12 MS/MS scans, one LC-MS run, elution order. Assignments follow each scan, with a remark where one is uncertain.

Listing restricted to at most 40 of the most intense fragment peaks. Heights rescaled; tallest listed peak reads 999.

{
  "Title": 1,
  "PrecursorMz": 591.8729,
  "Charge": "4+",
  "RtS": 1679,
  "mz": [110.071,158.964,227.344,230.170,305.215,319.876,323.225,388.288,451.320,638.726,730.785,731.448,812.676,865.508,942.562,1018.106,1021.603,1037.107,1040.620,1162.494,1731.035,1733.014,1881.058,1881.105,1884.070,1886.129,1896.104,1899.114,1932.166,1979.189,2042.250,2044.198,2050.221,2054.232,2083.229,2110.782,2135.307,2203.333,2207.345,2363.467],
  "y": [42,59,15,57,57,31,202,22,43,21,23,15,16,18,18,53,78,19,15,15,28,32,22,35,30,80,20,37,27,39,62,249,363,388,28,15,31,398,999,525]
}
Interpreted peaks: nothing assigned
Suggested sequence: unknown

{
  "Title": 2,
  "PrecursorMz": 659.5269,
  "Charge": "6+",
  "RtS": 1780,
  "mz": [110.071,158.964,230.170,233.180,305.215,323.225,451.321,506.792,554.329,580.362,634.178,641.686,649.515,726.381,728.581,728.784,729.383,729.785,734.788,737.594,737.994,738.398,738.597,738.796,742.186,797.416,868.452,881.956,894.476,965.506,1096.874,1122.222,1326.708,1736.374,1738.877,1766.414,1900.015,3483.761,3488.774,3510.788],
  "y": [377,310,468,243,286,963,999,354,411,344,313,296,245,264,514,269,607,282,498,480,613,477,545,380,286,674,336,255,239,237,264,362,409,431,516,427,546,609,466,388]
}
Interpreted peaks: nothing assigned
Suggested sequence: not identified

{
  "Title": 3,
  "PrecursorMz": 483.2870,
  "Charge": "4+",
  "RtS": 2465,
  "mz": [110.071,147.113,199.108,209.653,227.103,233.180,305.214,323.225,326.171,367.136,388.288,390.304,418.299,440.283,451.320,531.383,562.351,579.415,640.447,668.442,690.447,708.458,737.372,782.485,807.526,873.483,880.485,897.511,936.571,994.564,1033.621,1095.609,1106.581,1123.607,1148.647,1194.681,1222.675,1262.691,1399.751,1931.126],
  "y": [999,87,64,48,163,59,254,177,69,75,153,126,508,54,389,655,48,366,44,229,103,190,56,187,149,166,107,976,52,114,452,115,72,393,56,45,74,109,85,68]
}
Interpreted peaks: nothing assigned
Suggested sequence: unidentified

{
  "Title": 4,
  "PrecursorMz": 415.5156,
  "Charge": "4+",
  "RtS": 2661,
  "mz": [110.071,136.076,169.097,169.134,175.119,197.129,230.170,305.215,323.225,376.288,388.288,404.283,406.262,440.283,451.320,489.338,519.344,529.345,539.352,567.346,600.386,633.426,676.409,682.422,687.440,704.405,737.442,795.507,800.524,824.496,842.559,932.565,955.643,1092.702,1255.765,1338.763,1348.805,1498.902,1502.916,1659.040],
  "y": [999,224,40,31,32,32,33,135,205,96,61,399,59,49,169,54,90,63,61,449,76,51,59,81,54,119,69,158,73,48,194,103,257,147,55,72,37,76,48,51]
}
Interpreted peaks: nothing assigned
Suggested sequence: no peptide assigned

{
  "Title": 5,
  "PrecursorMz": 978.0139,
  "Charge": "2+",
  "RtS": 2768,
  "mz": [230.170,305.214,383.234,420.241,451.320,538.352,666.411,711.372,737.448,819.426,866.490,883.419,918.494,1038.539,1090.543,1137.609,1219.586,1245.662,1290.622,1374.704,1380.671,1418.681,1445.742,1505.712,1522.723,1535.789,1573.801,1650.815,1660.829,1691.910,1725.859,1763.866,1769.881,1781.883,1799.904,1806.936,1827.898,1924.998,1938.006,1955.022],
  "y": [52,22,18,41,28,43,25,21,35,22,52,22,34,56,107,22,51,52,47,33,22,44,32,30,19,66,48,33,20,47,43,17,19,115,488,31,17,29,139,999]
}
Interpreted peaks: nothing assigned
Suggested sequence: no confident match

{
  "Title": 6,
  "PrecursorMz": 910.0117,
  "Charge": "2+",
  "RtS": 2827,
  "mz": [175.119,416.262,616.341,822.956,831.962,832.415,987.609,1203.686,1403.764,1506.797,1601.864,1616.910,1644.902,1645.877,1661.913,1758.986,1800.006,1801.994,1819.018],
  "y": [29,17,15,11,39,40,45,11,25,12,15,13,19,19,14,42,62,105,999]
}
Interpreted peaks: nothing assigned
Suggested sequence: no peptide assigned

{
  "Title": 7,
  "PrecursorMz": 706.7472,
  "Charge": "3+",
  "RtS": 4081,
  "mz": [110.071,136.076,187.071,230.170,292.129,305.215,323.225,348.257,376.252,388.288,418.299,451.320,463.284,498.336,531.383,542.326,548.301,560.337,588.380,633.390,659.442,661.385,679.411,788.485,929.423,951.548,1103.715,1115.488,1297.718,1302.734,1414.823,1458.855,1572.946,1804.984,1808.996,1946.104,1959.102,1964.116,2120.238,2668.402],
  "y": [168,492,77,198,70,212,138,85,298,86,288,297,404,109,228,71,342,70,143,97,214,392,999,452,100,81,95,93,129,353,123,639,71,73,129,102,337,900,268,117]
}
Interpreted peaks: nothing assigned
Suggested sequence: unassigned

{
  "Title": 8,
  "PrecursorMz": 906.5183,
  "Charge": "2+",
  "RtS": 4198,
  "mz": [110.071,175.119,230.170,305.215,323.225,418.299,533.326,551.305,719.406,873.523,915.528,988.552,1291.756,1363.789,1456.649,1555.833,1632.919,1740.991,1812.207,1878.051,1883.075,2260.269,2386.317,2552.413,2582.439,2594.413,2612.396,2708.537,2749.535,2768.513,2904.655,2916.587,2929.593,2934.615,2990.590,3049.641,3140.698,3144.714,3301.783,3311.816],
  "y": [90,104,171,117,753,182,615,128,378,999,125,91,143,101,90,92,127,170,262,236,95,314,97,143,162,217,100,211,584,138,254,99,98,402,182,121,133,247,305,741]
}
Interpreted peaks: nothing assigned
Suggested sequence: not identified

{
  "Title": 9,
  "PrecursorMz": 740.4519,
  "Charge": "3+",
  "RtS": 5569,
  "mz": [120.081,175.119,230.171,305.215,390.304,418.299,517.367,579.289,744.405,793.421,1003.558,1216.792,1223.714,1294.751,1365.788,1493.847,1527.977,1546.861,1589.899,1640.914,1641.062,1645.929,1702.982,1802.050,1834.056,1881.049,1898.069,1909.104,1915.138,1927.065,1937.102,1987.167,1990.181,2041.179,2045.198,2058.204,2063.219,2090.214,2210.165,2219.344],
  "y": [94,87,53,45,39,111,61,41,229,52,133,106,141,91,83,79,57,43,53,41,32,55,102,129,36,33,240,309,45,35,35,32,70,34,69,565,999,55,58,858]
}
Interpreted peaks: nothing assigned
Suggested sequence: no confident match

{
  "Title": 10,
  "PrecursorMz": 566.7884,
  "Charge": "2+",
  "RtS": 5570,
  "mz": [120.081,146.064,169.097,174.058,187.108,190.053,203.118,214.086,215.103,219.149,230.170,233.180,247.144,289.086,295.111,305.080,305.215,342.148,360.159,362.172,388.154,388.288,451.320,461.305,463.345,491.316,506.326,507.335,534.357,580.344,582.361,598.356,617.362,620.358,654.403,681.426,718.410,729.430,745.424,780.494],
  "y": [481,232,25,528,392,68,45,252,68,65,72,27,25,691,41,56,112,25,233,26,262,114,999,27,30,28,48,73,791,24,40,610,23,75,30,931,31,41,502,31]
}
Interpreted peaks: nothing assigned
Suggested sequence: no reliable match

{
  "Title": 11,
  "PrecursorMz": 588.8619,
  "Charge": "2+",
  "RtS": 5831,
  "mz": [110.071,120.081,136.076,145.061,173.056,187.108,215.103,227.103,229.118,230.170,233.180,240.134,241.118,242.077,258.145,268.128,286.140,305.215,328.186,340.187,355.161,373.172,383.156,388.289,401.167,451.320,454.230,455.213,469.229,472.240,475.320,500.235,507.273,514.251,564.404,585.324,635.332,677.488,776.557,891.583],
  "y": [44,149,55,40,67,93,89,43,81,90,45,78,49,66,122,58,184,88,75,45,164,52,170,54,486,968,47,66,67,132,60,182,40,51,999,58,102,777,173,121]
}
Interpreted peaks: nothing assigned
Suggested sequence: unassigned

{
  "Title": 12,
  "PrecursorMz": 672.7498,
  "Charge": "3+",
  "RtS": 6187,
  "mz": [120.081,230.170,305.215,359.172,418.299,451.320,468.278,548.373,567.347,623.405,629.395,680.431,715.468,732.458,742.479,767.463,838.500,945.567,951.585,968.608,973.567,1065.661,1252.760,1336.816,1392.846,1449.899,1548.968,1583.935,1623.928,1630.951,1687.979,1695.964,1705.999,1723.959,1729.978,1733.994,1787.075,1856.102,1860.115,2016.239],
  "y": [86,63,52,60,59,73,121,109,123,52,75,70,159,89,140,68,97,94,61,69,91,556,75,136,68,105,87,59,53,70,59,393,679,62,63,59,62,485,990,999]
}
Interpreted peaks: nothing assigned
Suggested sequence: unidentified

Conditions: The sample under study is from Rattus norvegicus. Recorded for this sample: material: hippocampus; time: young adult (8 weeks old at start); tmt mix: ethanol gavage and water gavage rats; fraction: 2. Protein cleavage by trypsin. Mass spectrometer used: Q Exactive HF.